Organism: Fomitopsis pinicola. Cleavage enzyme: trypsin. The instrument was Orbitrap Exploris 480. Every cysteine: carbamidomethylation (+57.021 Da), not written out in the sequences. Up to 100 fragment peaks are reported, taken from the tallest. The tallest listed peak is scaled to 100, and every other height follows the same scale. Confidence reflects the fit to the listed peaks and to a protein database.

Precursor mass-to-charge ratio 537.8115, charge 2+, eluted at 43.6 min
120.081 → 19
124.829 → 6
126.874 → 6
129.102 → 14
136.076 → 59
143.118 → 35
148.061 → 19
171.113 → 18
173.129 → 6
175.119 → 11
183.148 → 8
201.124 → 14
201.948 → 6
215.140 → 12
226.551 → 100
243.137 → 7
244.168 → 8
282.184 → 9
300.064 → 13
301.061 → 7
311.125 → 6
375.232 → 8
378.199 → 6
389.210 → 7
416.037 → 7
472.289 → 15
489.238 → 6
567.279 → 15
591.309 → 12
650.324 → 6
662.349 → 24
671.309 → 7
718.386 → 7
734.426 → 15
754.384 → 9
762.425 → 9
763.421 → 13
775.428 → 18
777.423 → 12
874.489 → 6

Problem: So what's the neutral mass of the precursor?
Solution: The value is 1073.608 Da, the product of (m/z − 1.00728) and 2.

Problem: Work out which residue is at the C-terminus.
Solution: Arginine, symbol R.

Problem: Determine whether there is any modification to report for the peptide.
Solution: None.

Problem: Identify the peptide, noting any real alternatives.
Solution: LSVLASEVTR, 0.99

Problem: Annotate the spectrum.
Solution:
a2 173.13
y1 175.12
b2 201.12
b3-18 282.18
y3 375.23
y5 591.31
y6 662.35
y7 775.43
y8 874.49

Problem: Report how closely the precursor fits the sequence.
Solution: The theoretical value, m/z 537.8113, yields a relative error of +0.3 ppm.

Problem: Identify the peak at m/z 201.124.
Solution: The peak at m/z 201.124 is b2: the first 2 residues (LS), charge 1+.

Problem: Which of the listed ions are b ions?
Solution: b2.